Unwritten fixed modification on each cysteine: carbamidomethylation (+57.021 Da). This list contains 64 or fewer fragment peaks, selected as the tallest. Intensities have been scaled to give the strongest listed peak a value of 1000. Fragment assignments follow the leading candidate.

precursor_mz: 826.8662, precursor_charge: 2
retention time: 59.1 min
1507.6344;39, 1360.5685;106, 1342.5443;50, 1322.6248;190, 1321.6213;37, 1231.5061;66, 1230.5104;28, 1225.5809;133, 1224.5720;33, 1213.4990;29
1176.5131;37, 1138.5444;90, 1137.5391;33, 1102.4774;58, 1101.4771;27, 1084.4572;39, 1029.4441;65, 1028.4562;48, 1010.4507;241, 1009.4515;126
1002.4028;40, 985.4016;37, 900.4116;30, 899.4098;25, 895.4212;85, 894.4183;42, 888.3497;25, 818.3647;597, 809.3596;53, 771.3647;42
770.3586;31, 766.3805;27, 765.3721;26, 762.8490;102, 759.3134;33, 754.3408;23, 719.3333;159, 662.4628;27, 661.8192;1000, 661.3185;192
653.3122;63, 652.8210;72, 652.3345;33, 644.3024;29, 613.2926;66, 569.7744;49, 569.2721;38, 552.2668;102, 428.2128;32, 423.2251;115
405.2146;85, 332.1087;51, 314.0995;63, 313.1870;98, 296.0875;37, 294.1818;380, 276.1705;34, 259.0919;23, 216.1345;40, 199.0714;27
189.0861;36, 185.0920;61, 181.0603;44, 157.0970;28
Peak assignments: 294.1818 (y2 +FK), 423.2251 (y3 +E), 552.2668 (y4 +E), 765.3721 (y6 +NV), 894.4183 (y7 +E), 1009.4515 (y8 +D), 1137.5391 (y9 +K), 569.2721 (y9²⁺), 1224.5720 (y10 +S), 1321.6213 (y11 +P), 661.3185 (y11²⁺), 332.1087 (b3 +ESD), 759.3134 (b7), 888.3497 (b8 +E), 1002.4028 (b9 +N), 1101.4771 (b10 +V), 1230.5104 (b11 +E), 276.1705 (y2-H2O), 405.2146 (y3-H2O), 199.0714 (b2-H2O), 314.0995 (b3-H2O), 1084.4572 (b10-NH3), 1213.4990 (b11-NH3), 1342.5443 (b12-NH3), 189.0861 (a2), 818.3647 (precursor-NH3²⁺), 313.1870 (internal PSK), 428.2128 (internal DPSK), 569.7744 (y9²⁺+i)
Proposed sequence: ESDPSKDENVEEFK (0.99)
Modifications: none
Elemental formula: C69H105N17O30
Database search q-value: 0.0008
Protein's organism: Ramazzottius varieornatus
Cleavage: one end was not made by the enzyme
Order not shown by the fragments: E1-D3, F13-K14

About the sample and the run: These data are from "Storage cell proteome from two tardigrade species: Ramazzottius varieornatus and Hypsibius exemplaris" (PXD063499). The study covers Ramazzottius varieornatus and Hypsibius exemplaris. Experimental condition: material: storage cells; treatment: starved 48 h. Digestion enzyme: trypsin. Instrument used: Orbitrap Exploris 480. Fragmentation used: HCD.